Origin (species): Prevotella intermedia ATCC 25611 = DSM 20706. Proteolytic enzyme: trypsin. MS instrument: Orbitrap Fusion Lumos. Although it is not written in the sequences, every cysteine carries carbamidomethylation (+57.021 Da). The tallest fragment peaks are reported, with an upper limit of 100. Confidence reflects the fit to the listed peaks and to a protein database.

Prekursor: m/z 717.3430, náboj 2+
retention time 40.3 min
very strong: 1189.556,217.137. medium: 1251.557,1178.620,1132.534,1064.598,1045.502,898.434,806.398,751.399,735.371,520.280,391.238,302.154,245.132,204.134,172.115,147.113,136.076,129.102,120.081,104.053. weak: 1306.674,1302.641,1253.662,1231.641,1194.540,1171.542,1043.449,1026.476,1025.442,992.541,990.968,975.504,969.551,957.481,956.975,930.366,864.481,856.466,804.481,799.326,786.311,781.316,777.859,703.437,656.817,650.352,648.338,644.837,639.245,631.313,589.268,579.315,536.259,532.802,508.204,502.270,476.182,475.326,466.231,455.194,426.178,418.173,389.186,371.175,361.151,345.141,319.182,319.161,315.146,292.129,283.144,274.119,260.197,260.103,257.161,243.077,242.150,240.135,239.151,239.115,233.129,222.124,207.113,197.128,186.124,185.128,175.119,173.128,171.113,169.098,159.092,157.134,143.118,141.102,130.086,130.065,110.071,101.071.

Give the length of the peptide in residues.
Residue count: 12.

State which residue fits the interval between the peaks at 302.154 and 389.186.
The peaks are 87.032 apart, matching serine (S) with residue mass 87.032.

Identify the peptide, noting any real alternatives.
MIGSFYSQEMLK, secure

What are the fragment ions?
101.071 immonium Q, 104.053 immonium M, 120.081 immonium F, 129.102 y1-H2O, 130.086 y1-NH3, 136.076 immonium Y, 143.118 int. IG-CO, 147.113 y1, 171.113 int. IG, 217.137 a2, 245.132 b2, 260.197 y2, 274.119 int. GSF-H2O, 292.129 int. GSF, 302.154 b3, 345.141 int. SQE, 371.175 b4-H2O, 389.186 b4, 391.238 y3, 455.194 int. GSFY, 476.182 int. SQEM, 502.270 y4-H2O, 508.204 int. YSQE, 520.280 y4, 536.259 b5, 631.313 y5-NH3, 648.338 y5, 735.371 y6, 898.434 y7, 1025.442 b9-H2O, 1043.449 b9, 1045.502 y8, 1132.534 y9, 1171.542 y10-H2O, 1189.556 y10, 1302.641 y11

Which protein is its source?
Hemin-binding protein (PIOMA14_I_1548, A0A0S3UKL2), residues 68 to 79 (shared; other genes: 12).

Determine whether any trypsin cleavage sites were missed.
None.